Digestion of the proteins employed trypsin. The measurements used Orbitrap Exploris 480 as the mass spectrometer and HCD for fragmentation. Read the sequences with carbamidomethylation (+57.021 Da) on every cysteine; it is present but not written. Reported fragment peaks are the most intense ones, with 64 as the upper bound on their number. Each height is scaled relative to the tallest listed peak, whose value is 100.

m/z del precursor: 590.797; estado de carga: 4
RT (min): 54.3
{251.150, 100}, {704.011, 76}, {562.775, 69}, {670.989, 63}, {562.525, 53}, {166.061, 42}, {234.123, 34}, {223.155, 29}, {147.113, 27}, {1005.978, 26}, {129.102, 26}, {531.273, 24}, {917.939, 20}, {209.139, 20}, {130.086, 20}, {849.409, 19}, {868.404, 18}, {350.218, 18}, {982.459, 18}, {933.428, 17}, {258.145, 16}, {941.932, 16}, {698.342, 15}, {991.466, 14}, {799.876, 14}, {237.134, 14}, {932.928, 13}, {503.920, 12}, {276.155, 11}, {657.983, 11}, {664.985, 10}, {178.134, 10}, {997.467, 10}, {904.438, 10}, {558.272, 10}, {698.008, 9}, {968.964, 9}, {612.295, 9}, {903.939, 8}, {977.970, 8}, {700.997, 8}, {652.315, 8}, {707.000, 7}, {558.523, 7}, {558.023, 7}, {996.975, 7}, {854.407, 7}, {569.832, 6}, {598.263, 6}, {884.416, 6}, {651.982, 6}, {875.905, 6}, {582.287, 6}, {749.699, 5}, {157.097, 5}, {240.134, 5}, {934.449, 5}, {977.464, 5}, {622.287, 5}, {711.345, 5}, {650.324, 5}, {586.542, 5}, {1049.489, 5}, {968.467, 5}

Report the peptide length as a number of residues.
The peptide is 19 residues long.

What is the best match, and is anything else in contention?
1) LHVGSVEEYRELRSYEHEK	99%

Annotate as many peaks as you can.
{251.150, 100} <b2>, {704.011, 76} <y17^3>, {562.775, 69} <y18^4 isotope>, {670.989, 63} <y16^3>, {562.525, 53} <y18^4>, {166.061, 42} <?>, {234.123, 34} <?>, {223.155, 29} <a2>, {147.113, 27} <y1>, {1005.978, 26} <y16^2>, {129.102, 26} <y1-18>, {531.273, 24} <y8^2>, {917.939, 20} <?>, {209.139, 20} <int HV-28>, {130.086, 20} <y1-17>, {849.409, 19} <?>, {868.404, 18} <?>, {350.218, 18} <b3>, {982.459, 18} <?>, {933.428, 17} <?>, {258.145, 16} <y2-18>, {941.932, 16} <?>, {698.342, 15} <b12-17^2>, {991.466, 14} <?>, {799.876, 14} <?>, {237.134, 14} <int HV>, {932.928, 13} <?>, {503.920, 12} <y11^3>, {276.155, 11} <y2>, {657.983, 11} <?>, {664.985, 10} <?>, {178.134, 10} <?>, {997.467, 10} <y16-17^2>, {904.438, 10} <?>, {558.272, 10} <?>, {698.008, 9} <?>, {968.964, 9} <y15-17^2>, {612.295, 9} <?>, {903.939, 8} <?>, {977.970, 8} <y15^2 isotope>, {700.997, 8} <?>, {652.315, 8} <y15^3 isotope>, {707.000, 7} <?>, {558.523, 7} <?>, {558.023, 7} <?>, {996.975, 7} <y16-18^2>, {854.407, 7} <?>, {569.832, 6} <?>, {598.263, 6} <?>, {884.416, 6} <y13^2>, {651.982, 6} <y15^3>, {875.905, 6} <y13-17^2>, {582.287, 6} <?>, {749.699, 5} <y18^3>, {157.097, 5} <int VG>, {240.134, 5} <?>, {934.449, 5} <?>, {977.464, 5} <y15^2>, {622.287, 5} <?>, {711.345, 5} <?>, {650.324, 5} <b11^2>, {586.542, 5} <p-17^4>, {1049.489, 5} <?>, {968.467, 5} <y15-18^2>